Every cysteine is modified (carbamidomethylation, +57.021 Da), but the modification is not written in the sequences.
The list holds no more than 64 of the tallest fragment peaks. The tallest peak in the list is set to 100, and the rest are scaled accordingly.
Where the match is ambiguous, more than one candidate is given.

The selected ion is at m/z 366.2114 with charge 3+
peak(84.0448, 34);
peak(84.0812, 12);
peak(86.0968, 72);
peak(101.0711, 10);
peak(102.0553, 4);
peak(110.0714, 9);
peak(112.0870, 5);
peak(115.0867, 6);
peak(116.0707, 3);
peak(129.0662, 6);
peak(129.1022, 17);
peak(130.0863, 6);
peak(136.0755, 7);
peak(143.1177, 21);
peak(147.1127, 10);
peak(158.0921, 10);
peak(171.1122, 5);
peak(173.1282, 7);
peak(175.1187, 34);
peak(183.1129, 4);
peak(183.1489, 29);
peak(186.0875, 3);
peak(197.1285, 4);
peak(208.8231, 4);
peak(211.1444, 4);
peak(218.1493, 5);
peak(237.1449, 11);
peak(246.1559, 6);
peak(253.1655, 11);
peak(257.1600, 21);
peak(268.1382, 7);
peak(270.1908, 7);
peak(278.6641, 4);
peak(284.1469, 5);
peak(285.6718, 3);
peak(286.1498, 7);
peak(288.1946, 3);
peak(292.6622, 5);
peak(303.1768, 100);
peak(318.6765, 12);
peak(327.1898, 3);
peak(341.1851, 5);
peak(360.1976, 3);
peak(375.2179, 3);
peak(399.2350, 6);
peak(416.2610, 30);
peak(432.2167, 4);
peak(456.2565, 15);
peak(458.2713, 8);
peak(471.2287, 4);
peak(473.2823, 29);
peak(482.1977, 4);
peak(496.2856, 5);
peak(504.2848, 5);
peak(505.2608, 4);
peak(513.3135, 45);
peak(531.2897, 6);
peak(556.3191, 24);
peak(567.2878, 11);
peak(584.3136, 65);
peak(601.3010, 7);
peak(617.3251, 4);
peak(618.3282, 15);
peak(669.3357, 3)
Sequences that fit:
1) LREGQPIGAR | 99%
PTMs: none | Monoisotopic mass: 1095.6149 Da | Mass error: -2.3 ppm | Explained intensity: 72% | From protein: Large ribosomal subunit protein uL5 (rplE, A0A9R0NRD2) | Protein positions: 86-95
Explained peaks: 84.0448 imm(E-H2O), 86.0968 imm(L/I), 101.0711 imm(Q), 102.0553 imm(E), 112.0870 imm(R-NH3), 129.0662 internal-GA, 143.1177 internal-IG-CO, 158.0921 y1-NH3, 171.1122 internal-IG, 175.1187 y1, 183.1489 internal-PI-CO, 186.0875 internal-GQ, 211.1444 internal-PI, 246.1559 y2, 253.1655 b2-NH3, 257.1600 y5++, 270.1908 b2, 284.1469 b5-NH3++, 286.1498 y3-NH3, 292.6622 b5++, 303.1768 y3, 341.1851 b6++, 399.2350 b3, 416.2610 y4, 456.2565 b4, 471.2287 internal-REGQ, 496.2856 y5-NH3, 513.3135 y5, 556.3191 a5, 567.2878 b5-NH3, 584.3136 b5

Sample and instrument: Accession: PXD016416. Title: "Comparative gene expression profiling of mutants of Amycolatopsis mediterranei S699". organism=Amycolatopsis mediterranei S699. Peptides were generated by digestion with trypsin. The mass spectrometer was Q Exactive.